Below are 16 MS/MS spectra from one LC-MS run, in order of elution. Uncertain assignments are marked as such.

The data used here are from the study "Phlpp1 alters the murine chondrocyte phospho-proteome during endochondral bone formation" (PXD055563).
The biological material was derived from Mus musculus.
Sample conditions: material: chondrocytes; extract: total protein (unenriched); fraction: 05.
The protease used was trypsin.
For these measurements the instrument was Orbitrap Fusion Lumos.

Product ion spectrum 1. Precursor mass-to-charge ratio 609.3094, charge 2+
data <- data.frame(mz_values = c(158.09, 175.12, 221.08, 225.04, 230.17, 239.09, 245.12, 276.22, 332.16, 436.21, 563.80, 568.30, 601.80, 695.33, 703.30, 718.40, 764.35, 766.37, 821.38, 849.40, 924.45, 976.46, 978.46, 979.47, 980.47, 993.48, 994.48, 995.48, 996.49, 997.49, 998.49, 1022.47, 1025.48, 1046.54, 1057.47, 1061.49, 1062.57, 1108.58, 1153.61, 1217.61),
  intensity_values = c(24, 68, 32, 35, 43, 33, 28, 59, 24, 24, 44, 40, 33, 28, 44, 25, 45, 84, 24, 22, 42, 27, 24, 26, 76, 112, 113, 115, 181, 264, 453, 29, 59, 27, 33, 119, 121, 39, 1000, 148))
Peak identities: 175.12 is y(1)+ +R; 436.21 is y(4)+ +SSS; 695.33 is y(7)+ +SAT; 766.37 is y(8)+ +A; 158.09 is y(1)-NH3+; 245.12 is y(2)-NH3+; 332.16 is y(3)-NH3+; 718.40 is b(5)-CH4SO+; 1025.48 is b(8)-H2O+; 1217.61 is precursor+
Rank 1: [TMTpro]-M[Oxidation]ASATSSSR
Posterior probability: 90%
Elemental formula: C41[13C]7H85N13[15N]2O19S | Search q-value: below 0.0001 | Source protein: E3 ubiquitin-protein ligase UHRF1 (Uhrf1, Q8VDF2) | Position in protein: 391-399 | Species: Mus musculus | Precursor neutral mass: 1216.604 Da

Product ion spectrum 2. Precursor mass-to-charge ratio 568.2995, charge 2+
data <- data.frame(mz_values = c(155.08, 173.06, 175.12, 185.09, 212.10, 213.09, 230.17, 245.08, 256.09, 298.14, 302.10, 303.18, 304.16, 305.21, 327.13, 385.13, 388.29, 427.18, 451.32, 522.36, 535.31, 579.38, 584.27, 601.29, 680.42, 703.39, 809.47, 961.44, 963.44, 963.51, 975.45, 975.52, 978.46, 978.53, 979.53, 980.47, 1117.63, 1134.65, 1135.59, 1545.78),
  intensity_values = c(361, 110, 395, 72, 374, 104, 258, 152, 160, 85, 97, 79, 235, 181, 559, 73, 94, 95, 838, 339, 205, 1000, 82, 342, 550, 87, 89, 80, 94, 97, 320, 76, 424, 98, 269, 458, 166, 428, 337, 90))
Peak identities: 175.12 is y(1)+ +R; 304.16 is y(2)+ +E; 601.29 is y(5)+ +PAE; 535.31 is b(2)+ +[TMTpro]-TE; 703.39 is b(4)+ +PA; 584.27 is y(5)-NH3+; 1135.59 is precursor+; 305.21 is tag ion
Rank 1: [TMTpro]-TEPAEER
Posterior probability: 90%
Elemental formula: C41[13C]7H79N11[15N]2O18 | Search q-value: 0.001 | Source protein: Zinc finger FYVE domain-containing protein (Zfyve9, A2A8R0) | Position in protein: 317-323 | Species: Mus musculus | Precursor neutral mass: 1134.584 Da

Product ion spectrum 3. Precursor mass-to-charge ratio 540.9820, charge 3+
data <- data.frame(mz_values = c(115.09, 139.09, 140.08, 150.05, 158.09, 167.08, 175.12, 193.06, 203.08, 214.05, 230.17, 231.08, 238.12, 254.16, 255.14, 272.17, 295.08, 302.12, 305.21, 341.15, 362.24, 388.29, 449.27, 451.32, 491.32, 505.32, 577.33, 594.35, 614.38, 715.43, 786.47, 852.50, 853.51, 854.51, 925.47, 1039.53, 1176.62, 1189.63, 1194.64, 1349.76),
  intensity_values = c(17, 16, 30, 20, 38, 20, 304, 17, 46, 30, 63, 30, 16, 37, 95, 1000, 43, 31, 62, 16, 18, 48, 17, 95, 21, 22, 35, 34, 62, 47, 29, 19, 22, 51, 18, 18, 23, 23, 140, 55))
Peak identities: 175.12 is y(1)+ +R; 272.17 is y(2)+ +P; 362.24 is b(1)+ +[TMTpro]-G; 449.27 is b(2)+ +S; 577.33 is b(3)+ +Q; 505.32 is b(4)++ +K[TMTpro]; 1349.76 is b(7)+ +PQD; 158.09 is y(1)-NH3+; 254.16 is y(2)-H2O+; 255.14 is y(2)-NH3+; 341.15 is int PQD; 305.21 is tag ion
Rank 1: [TMTpro]-GSQK[TMTpro]PQDPR
Posterior probability: 99%
Elemental formula: C57[13C]14H119N17[15N]4O21 | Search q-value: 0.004 | Source protein: E3 ubiquitin-protein ligase RNF5 (Rnf5, O35445) | Position in protein: 83-91 | Species: Mus musculus | Precursor neutral mass: 1619.924 Da

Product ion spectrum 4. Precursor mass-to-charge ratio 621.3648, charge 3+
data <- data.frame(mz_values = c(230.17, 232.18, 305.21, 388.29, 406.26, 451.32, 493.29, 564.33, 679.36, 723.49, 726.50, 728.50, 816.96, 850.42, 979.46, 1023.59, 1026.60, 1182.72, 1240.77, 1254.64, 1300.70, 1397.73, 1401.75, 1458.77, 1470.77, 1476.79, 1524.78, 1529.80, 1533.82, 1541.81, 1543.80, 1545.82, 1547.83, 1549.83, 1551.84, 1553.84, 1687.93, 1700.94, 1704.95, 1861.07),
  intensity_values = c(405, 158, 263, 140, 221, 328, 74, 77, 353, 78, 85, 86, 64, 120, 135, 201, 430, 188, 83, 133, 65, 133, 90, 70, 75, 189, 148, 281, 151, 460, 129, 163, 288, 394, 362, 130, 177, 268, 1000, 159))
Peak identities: 451.32 is y(1)+ +K[TMTpro]; 406.26 is b(1)+ +[TMTpro]-T; 493.29 is b(2)+ +S; 564.33 is b(3)+ +A; 679.36 is b(4)+ +D; 850.42 is b(6)+ +GN; 979.46 is b(7)+ +E; 305.21 is tag ion
Rank 1: [TMTpro]-TSADGNEK[TMTpro]K[TMTpro]
Posterior probability: 99%
Elemental formula: C61[13C]21H139N15[15N]6O26 | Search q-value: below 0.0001 | Source protein: 14-3-3 protein gamma (Ywhag, P61982) | Position in protein: 70-78 | Species: Mus musculus | Precursor neutral mass: 1861.073 Da

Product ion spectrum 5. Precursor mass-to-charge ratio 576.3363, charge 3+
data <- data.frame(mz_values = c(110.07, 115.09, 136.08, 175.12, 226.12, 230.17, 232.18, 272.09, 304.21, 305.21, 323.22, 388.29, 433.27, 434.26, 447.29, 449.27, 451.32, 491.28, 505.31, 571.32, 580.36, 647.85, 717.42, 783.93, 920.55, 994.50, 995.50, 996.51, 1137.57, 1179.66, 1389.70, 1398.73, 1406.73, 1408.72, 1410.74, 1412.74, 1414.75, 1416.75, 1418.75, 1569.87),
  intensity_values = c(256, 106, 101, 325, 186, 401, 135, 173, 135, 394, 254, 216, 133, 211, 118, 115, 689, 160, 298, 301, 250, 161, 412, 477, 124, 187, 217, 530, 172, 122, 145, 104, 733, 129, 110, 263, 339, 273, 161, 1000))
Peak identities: 451.32 is y(1)+ +K[TMTpro]; 304.21 is y(2)++ +R; 920.55 is y(5)+ +PTD; 1179.66 is y(8)+ +TSA; 449.27 is b(2)+ +[TMTpro]-GS; 305.21 is tag ion
Rank 1: [TMTpro]-GSVTSAPTDRK[TMTpro]
Posterior probability: 90%
Elemental formula: C61[13C]14H129N17[15N]4O24 | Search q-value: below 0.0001 | Source protein: RNA exonuclease 4 (Rexo4, Q6PAQ4) | Position in protein: 141-151 | Species: Mus musculus | Precursor neutral mass: 1725.987 Da

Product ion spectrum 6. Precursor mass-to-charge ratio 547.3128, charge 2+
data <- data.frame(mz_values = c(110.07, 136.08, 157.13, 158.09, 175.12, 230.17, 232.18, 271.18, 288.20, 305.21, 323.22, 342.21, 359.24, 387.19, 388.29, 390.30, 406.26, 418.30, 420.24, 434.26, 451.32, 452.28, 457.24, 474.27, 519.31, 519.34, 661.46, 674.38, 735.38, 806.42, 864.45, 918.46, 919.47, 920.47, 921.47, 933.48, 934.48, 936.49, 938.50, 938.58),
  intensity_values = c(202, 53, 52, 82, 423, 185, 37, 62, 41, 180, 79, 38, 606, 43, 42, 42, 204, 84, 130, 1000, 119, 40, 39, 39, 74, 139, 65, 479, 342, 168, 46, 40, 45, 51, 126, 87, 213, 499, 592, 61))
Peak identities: 175.12 is y(1)+ +R; 288.20 is y(2)+ +I; 359.24 is y(3)+ +A; 474.27 is y(4)+ +D; 674.38 is y(6)+ +VT; 420.24 is b(1)+ +[TMTpro]-D; 519.31 is b(2)+ +V; 735.38 is b(4)+ +TD; 806.42 is b(5)+ +A; 158.09 is y(1)-NH3+; 271.18 is y(2)-NH3+; 342.21 is y(3)-NH3+; 457.24 is y(4)-NH3+; 387.19 is int VTDA; 305.21 is tag ion
Rank 1: [TMTpro]-DVTDAIR
Posterior probability: 99%
Elemental formula: C40[13C]7H81N11[15N]2O16 | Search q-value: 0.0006 | Source protein: 5'-nucleotidase domain containing 2 (Nt5dc2, A0A2I3BR81) | Position in protein: 251-257 | Species: Mus musculus | Precursor neutral mass: 1092.611 Da

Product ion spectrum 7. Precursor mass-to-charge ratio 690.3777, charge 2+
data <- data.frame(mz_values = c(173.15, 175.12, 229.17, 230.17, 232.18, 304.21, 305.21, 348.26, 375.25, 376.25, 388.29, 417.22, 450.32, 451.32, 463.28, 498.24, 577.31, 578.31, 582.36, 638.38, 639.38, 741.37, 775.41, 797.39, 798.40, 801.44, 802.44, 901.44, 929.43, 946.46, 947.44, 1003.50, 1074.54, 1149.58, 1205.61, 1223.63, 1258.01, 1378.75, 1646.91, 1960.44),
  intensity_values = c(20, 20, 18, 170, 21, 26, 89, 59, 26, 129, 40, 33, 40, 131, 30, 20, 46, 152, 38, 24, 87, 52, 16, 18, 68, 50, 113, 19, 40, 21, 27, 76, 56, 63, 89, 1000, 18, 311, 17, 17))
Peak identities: 451.32 is y(1)+ +K[TMTpro]; 582.36 is y(2)+ +M; 639.38 is y(3)+ +G; 802.44 is y(4)+ +Y; 376.25 is b(1)+ +[TMTpro]-A; 463.28 is b(2)+ +S; 578.31 is b(3)+ +D; 741.37 is b(4)+ +Y; 798.40 is b(5)+ +G; 929.43 is b(6)+ +M; 348.26 is a(1)+; 901.44 is a(6)+; 305.21 is tag ion
Rank 1: [TMTpro]-ASDYGMK[TMTpro]
Posterior probability: 99%
Elemental formula: C48[13C]14H100N10[15N]4O18S | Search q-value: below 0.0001 | Source protein: Malectin (Mlec, Q6ZQI3) | Position in protein: 78-84 | Species: Mus musculus | Precursor neutral mass: 1378.741 Da

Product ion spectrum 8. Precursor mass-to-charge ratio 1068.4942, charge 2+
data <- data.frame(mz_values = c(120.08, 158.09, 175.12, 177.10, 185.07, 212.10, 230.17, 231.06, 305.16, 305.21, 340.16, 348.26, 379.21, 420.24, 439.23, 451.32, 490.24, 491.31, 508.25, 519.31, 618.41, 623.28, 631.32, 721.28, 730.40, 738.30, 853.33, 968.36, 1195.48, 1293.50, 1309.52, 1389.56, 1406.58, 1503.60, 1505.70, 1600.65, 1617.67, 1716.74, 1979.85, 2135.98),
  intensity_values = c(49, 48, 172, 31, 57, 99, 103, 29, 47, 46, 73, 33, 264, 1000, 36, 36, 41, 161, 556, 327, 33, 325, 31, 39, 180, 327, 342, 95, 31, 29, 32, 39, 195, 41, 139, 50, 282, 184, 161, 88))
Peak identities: 175.12 is y(1)+ +R; 379.21 is y(3)+ +GF; 508.25 is y(4)+ +E; 623.28 is y(5)+ +D; 738.30 is y(6)+ +D; 853.33 is y(7)+ +D; 968.36 is y(8)+ +D; 1195.48 is y(10)+ +QV; 1309.52 is y(11)+ +N; 1406.58 is y(12)+ +P; 1617.67 is y(14)+ +PN; 1716.74 is y(15)+ +V; 420.24 is b(1)+ +[TMTpro]-D; 519.31 is b(2)+ +V; 730.40 is b(4)+ +PN; 158.09 is y(1)-NH3+; 305.16 is y(2)-NH3+; 490.24 is y(4)-H2O+; 721.28 is y(6)-NH3+; 1389.56 is y(12)-NH3+; 1503.60 is y(13)-NH3+; 1600.65 is y(14)-NH3+; 491.31 is a(2)+; 2135.98 is precursor+; 212.10 is int PN; 231.06 is int DD; 340.16 is int PNQ; 439.23 is int PNQV; 120.08 is immonium F; 305.21 is tag ion
Rank 1: [TMTpro]-DVPNPNQVDDDDEGFR
Posterior probability: 99%
Elemental formula: C83[13C]7H135N23[15N]2O35 | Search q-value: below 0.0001 | Source protein: Nuclear cap-binding protein subunit 1 (Ncbp1, Q3UYV9) | Position in protein: 523-538 | Species: Mus musculus | Precursor neutral mass: 2134.974 Da

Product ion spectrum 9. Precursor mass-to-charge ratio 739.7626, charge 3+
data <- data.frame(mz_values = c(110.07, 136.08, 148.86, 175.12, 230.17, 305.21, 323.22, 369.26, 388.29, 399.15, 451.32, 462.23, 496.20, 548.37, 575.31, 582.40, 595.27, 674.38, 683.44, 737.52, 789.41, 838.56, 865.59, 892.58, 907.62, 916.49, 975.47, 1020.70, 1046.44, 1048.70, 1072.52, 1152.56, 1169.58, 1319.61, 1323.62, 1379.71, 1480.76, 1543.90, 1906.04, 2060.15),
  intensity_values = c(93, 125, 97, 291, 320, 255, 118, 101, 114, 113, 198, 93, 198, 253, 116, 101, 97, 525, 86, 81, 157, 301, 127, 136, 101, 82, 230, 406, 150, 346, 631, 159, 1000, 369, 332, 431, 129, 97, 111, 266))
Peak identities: 175.12 is y(1)+ +R; 462.23 is y(4)+ +ASE; 575.31 is y(5)+ +I; 674.38 is y(6)+ +V; 789.41 is y(7)+ +D; 975.47 is y(9)+ +GE; 1072.52 is y(10)+ +P; 1169.58 is y(11)+ +P; 1379.71 is y(13)+ +PL; 1480.76 is y(14)+ +T; 737.52 is b(1)+ +[TMTpro]-K[TMTpro]; 369.26 is b(1)++; 838.56 is b(2)+ +T; 1048.70 is b(4)+ +PL; 1543.90 is b(9)+; 1152.56 is y(11)-NH3+; 907.62 is a(3)+; 1020.70 is a(4)+; 399.15 is int PGED; 496.20 is int PPGED; 595.27 is int PPGEDV; 305.21 is tag ion
Rank 1: [TMTpro]-K[TMTpro]TPLPPGEDVIASER
Posterior probability: 99%
Elemental formula: C86[13C]14H167N21[15N]4O30 | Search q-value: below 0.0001 | Source protein: Trafficking protein particle complex subunit 11 (Trappc11, B2RXC1) | Position in protein: 143-157 | Species: Mus musculus | Precursor neutral mass: 2216.266 Da

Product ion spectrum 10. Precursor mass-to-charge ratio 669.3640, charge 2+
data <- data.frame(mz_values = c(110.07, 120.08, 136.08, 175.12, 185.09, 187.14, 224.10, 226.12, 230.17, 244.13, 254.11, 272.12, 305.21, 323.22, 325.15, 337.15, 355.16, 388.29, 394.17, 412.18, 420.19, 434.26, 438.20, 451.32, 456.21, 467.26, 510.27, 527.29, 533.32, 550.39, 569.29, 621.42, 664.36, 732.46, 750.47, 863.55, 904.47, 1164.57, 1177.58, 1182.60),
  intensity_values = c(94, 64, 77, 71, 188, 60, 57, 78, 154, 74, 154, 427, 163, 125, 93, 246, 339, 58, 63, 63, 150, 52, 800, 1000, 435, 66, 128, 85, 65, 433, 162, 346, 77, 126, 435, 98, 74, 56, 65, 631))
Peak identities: 175.12 is y(1)+ +R; 527.29 is y(5)+; 904.47 is y(8)+ +VMF; 434.26 is b(1)+ +[TMTpro]-E; 533.32 is b(2)+ +V; 664.36 is b(3)+ +M; 510.27 is y(5)-NH3+; 120.08 is immonium F; 305.21 is tag ion
Rank 1: [TMTpro]-EVMFPPGTR
Posterior probability: 90%
Elemental formula: C54[13C]7H97N13[15N]2O16S | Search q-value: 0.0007 | Source protein: RNA-binding protein Musashi homolog 2 (Msi2, Q920Q6) | Position in protein: 189-197 | Species: Mus musculus | Precursor neutral mass: 1336.713 Da

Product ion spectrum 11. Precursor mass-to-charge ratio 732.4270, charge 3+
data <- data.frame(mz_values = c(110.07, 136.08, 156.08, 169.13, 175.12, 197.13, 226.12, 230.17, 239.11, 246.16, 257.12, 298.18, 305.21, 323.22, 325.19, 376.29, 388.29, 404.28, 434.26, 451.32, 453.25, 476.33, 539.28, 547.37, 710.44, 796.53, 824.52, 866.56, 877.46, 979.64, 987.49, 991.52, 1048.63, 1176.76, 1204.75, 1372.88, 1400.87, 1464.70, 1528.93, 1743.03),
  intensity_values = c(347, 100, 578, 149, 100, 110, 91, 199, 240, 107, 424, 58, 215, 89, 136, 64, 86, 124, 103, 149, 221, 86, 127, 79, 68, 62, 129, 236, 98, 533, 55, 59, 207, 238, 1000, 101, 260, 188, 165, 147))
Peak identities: 175.12 is y(1)+ +R; 991.52 is y(8)+; 434.26 is b(1)+ +[TMTpro]-E; 866.56 is b(2)+ +K[TMTpro]; 979.64 is b(3)+ +L; 1204.75 is b(5)+ +PQ; 1400.87 is b(7)+ +PV; 1176.76 is a(5)+; 1372.88 is a(7)+; 325.19 is int QPV; 136.08 is immonium Y; 305.21 is tag ion
Rank 1: [TMTpro]-EK[TMTpro]LPQPVYETVQR
Posterior probability: 95%
Elemental formula: C87[13C]14H165N21[15N]4O28 | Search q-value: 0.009 | Source protein: tRNA-dihydrouridine(20) synthase [NAD(P)+]-like (Dus2, Q9D7B1) | Position in protein: 381-393 | Species: Mus musculus | Precursor neutral mass: 2194.259 Da

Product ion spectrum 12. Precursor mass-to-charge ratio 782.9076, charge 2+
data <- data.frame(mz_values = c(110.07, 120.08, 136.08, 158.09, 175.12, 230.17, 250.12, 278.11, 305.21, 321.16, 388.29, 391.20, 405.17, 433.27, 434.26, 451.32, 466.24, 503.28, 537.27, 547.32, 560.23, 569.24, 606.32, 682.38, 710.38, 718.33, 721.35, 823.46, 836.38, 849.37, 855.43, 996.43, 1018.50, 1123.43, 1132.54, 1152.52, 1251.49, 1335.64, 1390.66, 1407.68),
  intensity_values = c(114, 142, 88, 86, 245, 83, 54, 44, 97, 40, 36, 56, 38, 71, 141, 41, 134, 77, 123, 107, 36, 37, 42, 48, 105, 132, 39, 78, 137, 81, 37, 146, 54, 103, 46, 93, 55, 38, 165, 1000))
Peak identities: 175.12 is y(1)+ +R; 466.24 is y(3)+ +QY; 855.43 is y(6)+ +LFE; 1018.50 is y(7)+ +Y; 1132.54 is y(8)+ +N; 433.27 is b(1)+ +[TMTpro]-Q; 547.32 is b(2)+ +N; 710.38 is b(3)+ +Y; 823.46 is b(4)+ +L; 158.09 is y(1)-NH3+; 321.16 is y(2)-NH3+; 682.38 is a(3)+; 391.20 is int NYL; 405.17 is int FEQ; 120.08 is immonium F; 136.08 is immonium Y; 305.21 is tag ion
Rank 1: [TMTpro]-QNYLFEQYR
Posterior probability: 99%
Elemental formula: C66[13C]7H106N16[15N]2O20 | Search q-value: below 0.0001 | Source protein: Cysteine--tRNA ligase, cytoplasmic (Cars1, Q9ER72) | Position in protein: 191-199 | Species: Mus musculus | Precursor neutral mass: 1563.801 Da

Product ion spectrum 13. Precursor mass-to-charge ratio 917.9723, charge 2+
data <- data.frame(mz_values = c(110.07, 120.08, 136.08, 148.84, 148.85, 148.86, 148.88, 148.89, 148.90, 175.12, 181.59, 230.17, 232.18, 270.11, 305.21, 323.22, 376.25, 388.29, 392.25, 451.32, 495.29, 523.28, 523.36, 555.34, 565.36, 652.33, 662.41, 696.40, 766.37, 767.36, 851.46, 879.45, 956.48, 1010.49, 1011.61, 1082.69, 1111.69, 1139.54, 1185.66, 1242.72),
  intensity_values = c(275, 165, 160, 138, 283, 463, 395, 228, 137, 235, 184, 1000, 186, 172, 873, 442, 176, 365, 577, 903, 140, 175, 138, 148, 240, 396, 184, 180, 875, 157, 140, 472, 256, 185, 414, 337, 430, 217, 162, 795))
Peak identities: 451.32 is y(1)+ +K[TMTpro]; 565.36 is y(2)+ +N; 696.40 is y(3)+ +M; 956.48 is y(5)+ +ME; 392.25 is b(1)+ +[TMTpro]-S; 523.28 is b(2)+ +M; 652.33 is b(3)+ +E; 766.37 is b(4)+ +N; 879.45 is b(5)+ +I; 1010.49 is b(6)+ +M; 1139.54 is b(7)+ +E; 495.29 is a(2)+; 851.46 is a(5)+; 305.21 is tag ion
Rank 1: [TMTpro]-SMENIMEMNK[TMTpro]
Posterior probability: 99%
Elemental formula: C64[13C]14H133N15[15N]4O24S3 | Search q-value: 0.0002 | Source protein: Disks large homolog 1 (Dlg1, Q811D0) | Position in protein: 835-844 | Species: Mus musculus | Precursor neutral mass: 1833.930 Da

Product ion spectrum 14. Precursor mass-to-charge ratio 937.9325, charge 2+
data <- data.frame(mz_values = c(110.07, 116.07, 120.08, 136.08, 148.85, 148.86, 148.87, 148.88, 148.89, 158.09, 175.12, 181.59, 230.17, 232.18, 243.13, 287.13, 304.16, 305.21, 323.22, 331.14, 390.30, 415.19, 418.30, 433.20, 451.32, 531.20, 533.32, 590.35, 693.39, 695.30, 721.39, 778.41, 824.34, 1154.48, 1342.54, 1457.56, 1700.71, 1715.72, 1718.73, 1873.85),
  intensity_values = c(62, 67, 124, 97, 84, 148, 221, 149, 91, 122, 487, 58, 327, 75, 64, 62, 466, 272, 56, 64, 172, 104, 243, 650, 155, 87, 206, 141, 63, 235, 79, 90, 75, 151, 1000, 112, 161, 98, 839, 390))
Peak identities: 175.12 is y(1)+ +R; 304.16 is y(2)+ +E; 433.20 is y(3)+ +E; 695.30 is y(5)+ +FD; 824.34 is y(6)+ +E; 1154.48 is y(9)+ +GC[Carbamidomethyl]L; 1342.54 is y(11)+ +GM; 1457.56 is y(12)+ +D; 418.30 is b(1)+ +[TMTpro]-L; 533.32 is b(2)+ +D; 590.35 is b(3)+ +G; 721.39 is b(4)+ +M; 778.41 is b(5)+ +G; 158.09 is y(1)-NH3+; 287.13 is y(2)-NH3+; 415.19 is y(3)-H2O+; 531.20 is y(4)-NH3+; 390.30 is a(1)+; 693.39 is a(4)+; 243.13 is int LE; 331.14 is int GC[Carbamidomethyl]L; 120.08 is immonium F; 305.21 is tag ion
Rank 1: [TMTpro]-LDGMGC[Carbamidomethyl]LEFDEER
Posterior probability: 99%
Elemental formula: C72[13C]7H124N18[15N]2O28S2 | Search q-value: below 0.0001 | Source protein: Core-binding factor subunit beta (Cbfb, Q08024) | Position in protein: 119-131 | Species: Mus musculus | Precursor neutral mass: 1873.850 Da

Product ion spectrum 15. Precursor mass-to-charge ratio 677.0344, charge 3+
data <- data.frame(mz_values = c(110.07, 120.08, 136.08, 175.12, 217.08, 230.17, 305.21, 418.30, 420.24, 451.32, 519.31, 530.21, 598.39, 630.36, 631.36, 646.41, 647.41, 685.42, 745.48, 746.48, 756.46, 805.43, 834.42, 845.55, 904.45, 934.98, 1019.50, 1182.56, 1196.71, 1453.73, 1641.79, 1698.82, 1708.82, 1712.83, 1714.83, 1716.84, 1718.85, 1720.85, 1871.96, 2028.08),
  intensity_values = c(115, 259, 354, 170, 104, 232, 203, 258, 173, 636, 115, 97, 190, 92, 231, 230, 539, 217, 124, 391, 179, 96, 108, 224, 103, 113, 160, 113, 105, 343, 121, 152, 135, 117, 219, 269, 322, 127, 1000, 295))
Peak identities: 175.12 is y(1)+ +R; 805.43 is y(14)++; 420.24 is b(1)+ +[TMTpro]-D; 519.31 is b(2)+ +V; 305.21 is tag ion
Rank 1: [TMTpro]-DVPLDEPEAIVVLC[Carbamidomethyl]R
Posterior probability: 60%
Precursor neutral mass: 2028.081 Da

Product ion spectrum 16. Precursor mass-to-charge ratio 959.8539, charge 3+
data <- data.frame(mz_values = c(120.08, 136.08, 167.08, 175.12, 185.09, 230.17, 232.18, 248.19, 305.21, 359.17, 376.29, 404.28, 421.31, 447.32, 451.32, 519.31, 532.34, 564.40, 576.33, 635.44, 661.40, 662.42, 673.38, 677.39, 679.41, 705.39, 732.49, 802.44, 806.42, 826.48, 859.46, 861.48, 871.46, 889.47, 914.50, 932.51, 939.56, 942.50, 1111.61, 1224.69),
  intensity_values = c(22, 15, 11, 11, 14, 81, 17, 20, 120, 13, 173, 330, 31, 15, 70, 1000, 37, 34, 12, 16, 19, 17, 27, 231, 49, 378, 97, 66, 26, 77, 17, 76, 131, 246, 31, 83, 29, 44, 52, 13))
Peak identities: 451.32 is y(1)+ +K[TMTpro]; 564.40 is y(2)+ +L; 635.44 is y(3)+ +A; 732.49 is y(4)+ +P; 404.28 is b(1)+ +[TMTpro]-V; 532.34 is b(2)+ +Q; 679.41 is b(3)+ +F; 826.48 is b(4)+ +F; 939.56 is b(5)+ +I; 1111.61 is b(7)+ +GD; 1224.69 is b(8)+ +L; 661.40 is b(3)-H2O+; 376.29 is a(1)+; 120.08 is immonium F; 136.08 is immonium Y; 305.21 is tag ion
Rank 1: [TMTpro]-VQFFIGDLC[Carbamidomethyl]NQQDLYPALK[TMTpro]
Posterior probability: 99%
Elemental formula: C120[13C]14H207N27[15N]4O36S | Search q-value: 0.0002 | Source protein: Sterol-4-alpha-carboxylate 3-dehydrogenase, decarboxylating (Nsdhl, Q9R1J0) | Position in protein: 67-85 | Species: Mus musculus | Precursor neutral mass: 2876.540 Da